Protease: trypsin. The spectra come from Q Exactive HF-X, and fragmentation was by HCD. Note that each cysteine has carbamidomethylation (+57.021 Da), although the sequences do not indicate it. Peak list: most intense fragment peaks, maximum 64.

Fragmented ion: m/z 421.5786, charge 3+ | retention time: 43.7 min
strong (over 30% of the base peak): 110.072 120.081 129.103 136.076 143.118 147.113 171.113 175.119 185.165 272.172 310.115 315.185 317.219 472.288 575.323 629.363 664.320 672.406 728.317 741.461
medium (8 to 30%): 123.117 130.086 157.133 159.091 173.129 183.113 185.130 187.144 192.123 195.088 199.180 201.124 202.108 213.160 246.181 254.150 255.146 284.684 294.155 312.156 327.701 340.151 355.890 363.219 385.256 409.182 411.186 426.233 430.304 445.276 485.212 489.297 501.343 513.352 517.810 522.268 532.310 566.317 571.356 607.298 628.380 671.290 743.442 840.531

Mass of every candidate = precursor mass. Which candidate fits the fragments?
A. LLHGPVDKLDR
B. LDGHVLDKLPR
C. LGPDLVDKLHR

Which one? B, LDGHVLDKLPR.

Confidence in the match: 99%
Ions assigned:
575.323	y10^2
175.119	y1
272.172	y2
310.115	int(DGH)
741.461	y6
110.072	imm H
517.810	y9^2
201.124	a2
513.352	y4
840.531	y7
628.380	y5
385.256	y3
409.182	int(DGHV)
489.297	y8^2
255.146	y2-17
294.155	int(GHV)
566.317	y10-18^2
522.268	b5